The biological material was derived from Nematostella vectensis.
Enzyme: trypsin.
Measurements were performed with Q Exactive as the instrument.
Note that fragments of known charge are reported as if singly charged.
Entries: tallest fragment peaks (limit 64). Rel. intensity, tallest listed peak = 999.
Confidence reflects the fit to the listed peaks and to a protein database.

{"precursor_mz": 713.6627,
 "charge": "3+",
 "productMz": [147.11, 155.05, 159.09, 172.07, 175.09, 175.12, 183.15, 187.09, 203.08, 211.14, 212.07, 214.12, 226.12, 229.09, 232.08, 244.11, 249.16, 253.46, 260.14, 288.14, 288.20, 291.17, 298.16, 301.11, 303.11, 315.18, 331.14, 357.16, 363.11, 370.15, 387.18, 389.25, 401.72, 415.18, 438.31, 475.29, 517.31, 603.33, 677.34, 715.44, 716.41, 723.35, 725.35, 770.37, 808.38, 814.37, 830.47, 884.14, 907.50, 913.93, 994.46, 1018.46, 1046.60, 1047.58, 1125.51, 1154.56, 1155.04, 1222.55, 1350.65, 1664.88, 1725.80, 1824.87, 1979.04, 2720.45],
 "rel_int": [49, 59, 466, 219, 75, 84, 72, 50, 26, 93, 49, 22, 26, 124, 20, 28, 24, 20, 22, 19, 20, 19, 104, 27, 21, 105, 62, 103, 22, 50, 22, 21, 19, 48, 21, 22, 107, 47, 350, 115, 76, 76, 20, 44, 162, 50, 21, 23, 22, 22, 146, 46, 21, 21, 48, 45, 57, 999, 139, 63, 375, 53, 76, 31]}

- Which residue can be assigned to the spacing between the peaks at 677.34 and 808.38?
  With a residue mass of 131.04, methionine (M) matches the gap of 131.04.

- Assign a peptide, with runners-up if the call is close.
  NGGWSTWKPMWMC(cam)GATLR [confident]

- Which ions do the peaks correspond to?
  175.12 → y1+ +R
288.20 → y2+ +L
389.25 → y3+ +T
517.31 → y5+ +GA
677.34 → y6+ +C(cam)
808.38 → y7+ +M
994.46 → y8+ +W
1125.51 → y9+ +M
1222.55 → y10+ +P
1350.65 → y11+ +K
172.07 → b2+ +NG
229.09 → b3+ +G
415.18 → b4+ +W
155.05 → b2-NH3+
212.07 → b3-NH3+
387.18 → a4+
244.11 → internal GW
260.14 → internal TW-CO
288.14 → internal TW
315.18 → internal WK
331.14 → internal GWS
159.09 → immonium W